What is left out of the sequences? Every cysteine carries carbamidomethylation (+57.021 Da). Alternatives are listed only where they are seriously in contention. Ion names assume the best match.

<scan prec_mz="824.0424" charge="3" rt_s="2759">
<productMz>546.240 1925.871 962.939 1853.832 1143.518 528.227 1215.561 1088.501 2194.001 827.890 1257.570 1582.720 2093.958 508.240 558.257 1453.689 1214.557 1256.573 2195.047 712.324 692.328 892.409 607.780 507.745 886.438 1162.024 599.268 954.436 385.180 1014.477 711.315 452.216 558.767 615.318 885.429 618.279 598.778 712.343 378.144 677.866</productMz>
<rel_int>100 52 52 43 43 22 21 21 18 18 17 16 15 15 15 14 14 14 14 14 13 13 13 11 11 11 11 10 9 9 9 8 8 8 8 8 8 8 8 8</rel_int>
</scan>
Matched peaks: [(378.144, "y3"), (546.240, "y5"), (1256.573, "y13"), (885.429, "b9"), (1014.477, "b10"), (507.745, "b10++"), (1143.518, "b11"), (1214.557, "b12"), (607.780, "b12++"), (1453.689, "b15"), (1582.720, "b16"), (1853.832, "b19"), (962.939, "b20++"), (2194.001, "b23"), (1162.024, "b24++"), (528.227, "y5-H2O"), (599.268, "y6-H2O"), (598.778, "b12-H2O++"), (954.436, "b20-NH3++"), (1088.501, "b23-H2O++"), (1257.570, "y13 isotope")]
Sequence: GAEKEVEAAEEAPAAEAEAAPATEE, 90%
Modifications: none
Elemental formula: C102H160N26O45
Precursor mass error: +0.9 ppm
Explained intensity: 63%
Bonds covered: 11 of 24
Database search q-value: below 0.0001
Source protein: Small ribosomal subunit protein uS2 (rpsB, A5FJG9)
Residues: 230-254
Order not shown by the fragments: G1-A9, P13-A15, A17-A19, P21-A22

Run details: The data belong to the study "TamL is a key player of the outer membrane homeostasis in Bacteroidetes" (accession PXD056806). Organism: Flavobacterium johnsoniae. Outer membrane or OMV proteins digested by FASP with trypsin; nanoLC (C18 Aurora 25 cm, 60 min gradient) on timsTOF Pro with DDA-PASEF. Experimental condition: medium: CYE medium. Proteins were digested with trypsin. The mass spectrometer was timsTOF Pro.